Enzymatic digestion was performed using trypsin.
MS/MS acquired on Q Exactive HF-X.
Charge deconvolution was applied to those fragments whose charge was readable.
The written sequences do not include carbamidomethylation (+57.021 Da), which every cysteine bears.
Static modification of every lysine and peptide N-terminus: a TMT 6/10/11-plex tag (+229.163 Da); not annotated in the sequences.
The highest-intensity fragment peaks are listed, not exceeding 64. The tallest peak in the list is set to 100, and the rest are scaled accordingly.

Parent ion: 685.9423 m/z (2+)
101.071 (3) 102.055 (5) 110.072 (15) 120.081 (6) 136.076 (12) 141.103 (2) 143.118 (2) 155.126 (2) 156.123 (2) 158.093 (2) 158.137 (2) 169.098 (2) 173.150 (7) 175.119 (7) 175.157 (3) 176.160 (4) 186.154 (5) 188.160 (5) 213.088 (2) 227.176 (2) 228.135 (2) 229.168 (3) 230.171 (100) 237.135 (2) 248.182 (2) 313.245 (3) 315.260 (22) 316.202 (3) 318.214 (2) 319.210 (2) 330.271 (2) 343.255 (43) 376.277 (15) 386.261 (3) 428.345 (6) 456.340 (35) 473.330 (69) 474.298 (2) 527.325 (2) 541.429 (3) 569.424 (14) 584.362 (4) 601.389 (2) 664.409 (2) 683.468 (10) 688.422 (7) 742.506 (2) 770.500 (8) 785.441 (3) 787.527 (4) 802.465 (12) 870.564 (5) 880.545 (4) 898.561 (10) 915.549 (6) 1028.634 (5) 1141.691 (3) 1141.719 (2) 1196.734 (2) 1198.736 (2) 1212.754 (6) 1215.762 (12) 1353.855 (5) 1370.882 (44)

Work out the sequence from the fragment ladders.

The precursor ion at m/z 685.9423 carries charge 2+, so its neutral mass is 1369.870 Da.

y series, read from the C-terminus, beginning at water plus a proton (19.018):
y1 376.277: +357.259 = K(+229.16)
y2 473.330: +97.053 = P
y3 601.389: +128.059 = Q
y4 688.422: +87.033 = S
y5 802.465: +114.043 = N
y6 915.549: +113.084 = L/I
y7 1028.634: +113.085 = L/I
Difference between MH+ and the last y ion: 342.24 = L/I with the terminal +229.16

b ladder from the N-terminus, baseline proton = 1.007:
b1 343.255: +342.248 = L/I with the terminal +229.16
b2 456.340: +113.085 = L/I
b3 569.424: +113.084 = L/I
b4 683.468: +114.044 = N
b5 770.500: +87.032 = S
b6 898.561: +128.061 = Q
From the final b ion to the whole peptide (MH+ minus water): 454.31 = perhaps K(+229.16) + P (order unknown)

The matched peptide is LLINSQPK, calculated mass 1369.870 Da. Telling L from I takes more than these masses.

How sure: 99%
Fragment ions: y_1 376.277; y_2 473.330; y_3 601.389; y_4 688.422; y_5 802.465; y_6 915.549; y_7 1028.634; b_1 343.255; b_2 456.340; b_3 569.424; b_4 683.468; b_5 770.500; b_6 898.561; y_3-NH3 584.362; y_5-NH3 785.441; b_6-H2O 880.545; a_1 315.260; a_2 428.345; a_3 541.429; a_5 742.506; a_6 870.564; precursor 1370.882; internal LI 227.176; internal IN 228.135; immonium Q 101.071; tag ion 230.171